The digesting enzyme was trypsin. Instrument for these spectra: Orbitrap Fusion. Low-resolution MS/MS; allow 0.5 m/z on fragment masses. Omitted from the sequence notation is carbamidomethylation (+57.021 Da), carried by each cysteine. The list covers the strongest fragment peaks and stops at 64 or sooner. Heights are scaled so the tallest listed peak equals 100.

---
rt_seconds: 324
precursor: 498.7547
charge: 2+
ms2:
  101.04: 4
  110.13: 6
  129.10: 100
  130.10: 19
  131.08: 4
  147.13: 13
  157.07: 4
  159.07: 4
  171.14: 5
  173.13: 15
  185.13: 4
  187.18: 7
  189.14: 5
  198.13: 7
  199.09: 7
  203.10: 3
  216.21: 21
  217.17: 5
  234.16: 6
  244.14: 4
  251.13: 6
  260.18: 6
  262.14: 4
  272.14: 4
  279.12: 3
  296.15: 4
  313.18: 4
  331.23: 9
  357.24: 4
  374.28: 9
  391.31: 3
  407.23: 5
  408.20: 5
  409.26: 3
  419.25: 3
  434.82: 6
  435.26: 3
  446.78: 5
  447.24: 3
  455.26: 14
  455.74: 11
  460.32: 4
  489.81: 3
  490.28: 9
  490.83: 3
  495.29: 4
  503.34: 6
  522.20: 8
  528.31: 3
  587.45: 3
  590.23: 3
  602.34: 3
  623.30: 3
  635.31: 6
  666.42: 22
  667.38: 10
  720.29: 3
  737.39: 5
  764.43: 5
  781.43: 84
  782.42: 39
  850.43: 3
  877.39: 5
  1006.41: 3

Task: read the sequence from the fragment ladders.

The neutral mass calculated from the precursor m/z 498.7547 and charge 2+ is 995.495 Da.

y ions: C-terminus first, starting mass water plus a proton (19.018):
y1 147.13: +128.11 = K/Q
y2 260.18: +113.05 = L/I
y3 374.28: +114.10 = N
y4 503.34: +129.06 = E
y5 666.42: +163.08 = Y
y6 781.43: +115.01 = D
Going from the last y ion to the whole peptide (MH+): 215.07 = a gap that may be K/Q + S, or N + T (this step gives no order)

Reading from the N-terminal end, the b series starts at a proton (1.007):
b2 216.21: +215.20 = a gap that may be K/Q + S, or N + T (this step gives no order)
b3 331.23: +115.02 = D
b5 623.30: +292.07 = a gap that may be E + Y (this step gives no order)
b6 737.39: +114.09 = N
b7 850.43: +113.04 = L/I
MH+ - H2O - last b ion: 128.06 = K/Q

These steps get as far as <215.20>DYENL(K/Q), leaving the gaps open. Read L as L or I.

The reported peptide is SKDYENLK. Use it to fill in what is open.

215.20 Da is SK, whose residues add up to 215.127.
Total: 995.492 Da calculated, 995.495 Da from the precursor.

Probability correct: 99%
Ions assigned:
y(1)-H2O+: 129.10
y(6)+: 781.43
y(6)+ isotope: 782.42
y(5)+: 666.42
b(2)+: 216.21
y(7)++: 455.26
y(1)+: 147.13
y(5)+ isotope: 667.38
y(3)+: 374.28
b(3)+: 331.23
b(2)-NH3+: 199.09
b(2)-H2O+: 198.13
y(4)+: 503.34
y(2)+: 260.18
y(6)-NH3+: 764.43
b(6)+: 737.39
b(3)-H2O+: 313.18
y(3)-NH3+: 357.24
b(7)+: 850.43
y(6)++: 391.31
p-H2O++: 489.81
b(6)-NH3+: 720.29
b(5)+: 623.30